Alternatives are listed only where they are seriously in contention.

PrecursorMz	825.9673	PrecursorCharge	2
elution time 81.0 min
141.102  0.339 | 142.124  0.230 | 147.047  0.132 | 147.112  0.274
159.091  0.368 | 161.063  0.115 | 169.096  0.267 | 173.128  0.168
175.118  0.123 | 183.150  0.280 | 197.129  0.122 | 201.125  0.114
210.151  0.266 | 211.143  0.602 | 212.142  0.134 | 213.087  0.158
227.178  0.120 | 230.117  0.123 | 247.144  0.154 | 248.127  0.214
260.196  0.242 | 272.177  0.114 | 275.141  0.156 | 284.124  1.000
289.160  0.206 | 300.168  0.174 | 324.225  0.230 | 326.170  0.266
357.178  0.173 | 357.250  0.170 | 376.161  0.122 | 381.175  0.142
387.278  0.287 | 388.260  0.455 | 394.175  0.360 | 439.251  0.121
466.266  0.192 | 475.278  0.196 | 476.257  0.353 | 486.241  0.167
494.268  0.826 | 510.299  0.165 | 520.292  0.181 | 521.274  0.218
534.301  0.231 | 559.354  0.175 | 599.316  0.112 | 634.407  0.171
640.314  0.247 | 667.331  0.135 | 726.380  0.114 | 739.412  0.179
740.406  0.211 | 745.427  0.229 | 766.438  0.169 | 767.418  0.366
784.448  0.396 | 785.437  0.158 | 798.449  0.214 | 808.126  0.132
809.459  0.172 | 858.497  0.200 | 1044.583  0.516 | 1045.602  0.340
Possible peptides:
#1 PADPLIWLADWLLK	secure
Modified residues: none | Theoretical neutral mass: 1649.9181 Da | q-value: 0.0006 | Protein: Nucleoside diphosphate kinase homolog 5 (NME5, P56597) | Order not fixed by the main ion series: P1-A2, A9-D10, W11-L12
Peak annotations: b3 (284.124) | y8 (1044.583) | imm. W (159.091) | a2 (141.102) | y1 (147.112) | b2 (169.096) | internal DPL (326.170) | y2 (260.196) | internal PLI (324.225) | y6 (745.427) | y7 (858.497) | y4 (559.354) | b4 (381.175) | internal DPLI (439.251)

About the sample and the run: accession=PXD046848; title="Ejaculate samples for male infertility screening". Species sampled: Homo sapiens. Sample conditions: material: spermatozoa; clinical group: healthy normozoospermic fertile. Proteins were cut into peptides with trypsin. MS/MS acquired on Q Exactive HF.